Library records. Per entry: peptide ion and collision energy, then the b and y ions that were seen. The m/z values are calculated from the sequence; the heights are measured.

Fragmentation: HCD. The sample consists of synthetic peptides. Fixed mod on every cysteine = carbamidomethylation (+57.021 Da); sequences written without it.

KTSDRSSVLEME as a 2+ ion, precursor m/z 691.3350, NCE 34
148.060 9545 "y1"
230.150 568 "b2"
279.101 9661 "y2"
381.691 1023 "b7^2"
408.144 341 "y3"
431.225 2841 "b8^2"
432.209 568 "b4"
487.767 4431 "b9^2"
552.288 7958 "b10^2"
588.310 682 "b5"
617.808 1591 "b11^2"
675.342 227 "b6"
762.374 1591 "b7"
861.442 4772 "b8"
950.461 796 "y8"
974.527 5114 "b9"
1065.488 341 "y9"
1103.569 10000 "b10"
1152.520 2500 "y10"
1234.610 568 "b11"
1253.568 2955 "y11"

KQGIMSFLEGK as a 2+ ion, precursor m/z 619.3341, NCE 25
147.113 1212 "y1"
204.134 8787 "y2"
257.161 1818 "b2"
314.182 303 "b3"
333.177 2576 "y3"
427.266 1364 "b4"
446.261 1212 "y4"
517.771 152 "b9^2"
546.281 3332 "b10^2"
555.287 3180 "y10^2"
558.307 1060 "b5"
593.329 1060 "y5"
645.339 454 "b6"
680.361 2727 "y6"
792.407 909 "b7"
811.402 4090 "y7"
905.491 1666 "b8"
924.486 757 "y8"
981.507 10000 "y9"
1034.534 4545 "b9"
1091.555 1364 "b10"
1109.566 7877 "y10"

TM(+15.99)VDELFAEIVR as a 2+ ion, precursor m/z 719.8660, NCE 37
175.119 3000 "y1"
249.090 10000 "b2"
274.187 1000 "y2"
348.159 1899 "b3"
387.271 2000 "y3"
463.186 900 "b4"
516.314 1100 "y4"
587.351 3101 "y5"
592.228 300 "b5"
705.312 500 "b6"
734.420 5698 "y6"
847.504 4099 "y7"
976.546 4099 "y8"
1091.573 5898 "y9"
1190.642 6401 "y10"

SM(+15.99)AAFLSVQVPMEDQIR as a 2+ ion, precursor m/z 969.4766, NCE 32
175.119 800 "y1"
235.075 1700 "b2"
288.203 100 "y2"
306.112 3201 "b3"
377.149 2500 "b4"
416.262 1801 "y3"
524.217 1200 "b5"
531.289 800 "y4"
637.301 600 "b6"
660.331 400 "y5"
724.333 400 "b7"
791.372 200 "y6"
823.402 100 "b8"
888.424 10000 "y7"
951.460 400 "b9"
987.493 2700 "y8"
1050.529 100 "b10"
1115.551 3401 "y9"
1214.620 1899 "y10"
1301.652 4299 "y11"
1414.736 1400 "y12"
1561.804 700 "y13"

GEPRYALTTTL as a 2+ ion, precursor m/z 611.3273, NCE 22
132.102 1428 "y1"
187.071 1428 "b2"
233.150 9712 "y2"
334.197 2715 "y3"
435.245 2142 "y4"
440.225 428 "b4"
444.732 1000 "b8^2"
495.256 1571 "b9^2"
518.295 4714 "y9^2"
545.780 5713 "b10^2"
548.329 714 "y5"
603.289 428 "b5"
674.326 1857 "b6"
787.410 5859 "b7"
888.457 6284 "b8"
989.505 10000 "b9"
1035.583 2142 "y9"
1090.553 1857 "b10"